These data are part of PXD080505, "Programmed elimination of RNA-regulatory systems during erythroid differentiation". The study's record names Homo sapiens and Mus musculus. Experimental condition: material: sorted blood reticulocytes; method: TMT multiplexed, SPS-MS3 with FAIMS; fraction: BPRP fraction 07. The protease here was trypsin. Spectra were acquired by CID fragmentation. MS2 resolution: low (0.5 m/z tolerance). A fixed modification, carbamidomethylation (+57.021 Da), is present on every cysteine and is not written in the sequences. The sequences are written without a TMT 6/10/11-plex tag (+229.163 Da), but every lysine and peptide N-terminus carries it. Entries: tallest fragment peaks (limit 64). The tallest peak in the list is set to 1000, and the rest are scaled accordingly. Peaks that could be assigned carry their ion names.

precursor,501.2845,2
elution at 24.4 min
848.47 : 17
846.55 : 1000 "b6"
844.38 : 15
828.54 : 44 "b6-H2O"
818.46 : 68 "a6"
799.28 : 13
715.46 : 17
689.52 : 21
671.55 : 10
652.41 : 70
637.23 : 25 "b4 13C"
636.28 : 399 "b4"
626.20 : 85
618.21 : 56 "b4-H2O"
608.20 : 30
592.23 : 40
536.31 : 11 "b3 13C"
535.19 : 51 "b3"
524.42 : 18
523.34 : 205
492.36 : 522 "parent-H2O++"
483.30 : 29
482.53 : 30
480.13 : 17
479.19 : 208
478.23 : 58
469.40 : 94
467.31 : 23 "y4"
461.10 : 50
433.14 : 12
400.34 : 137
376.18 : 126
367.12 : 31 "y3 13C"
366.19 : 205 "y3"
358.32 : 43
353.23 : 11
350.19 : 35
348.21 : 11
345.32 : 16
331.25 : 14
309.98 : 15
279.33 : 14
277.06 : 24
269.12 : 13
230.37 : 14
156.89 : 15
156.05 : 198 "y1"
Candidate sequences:
1. TGFTPLH (very likely)
Elemental formula: C44[13C]4H73N10[15N]O12 | Calculated mass: 1000.5545 Da | Precursor error: -0.0 ppm | Matched intensity: 63% | Bond coverage: 3 of 6 | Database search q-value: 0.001 | Peptide ends: one end was not made by the enzyme | Stretches of unproven order: T1-F3, P5-L6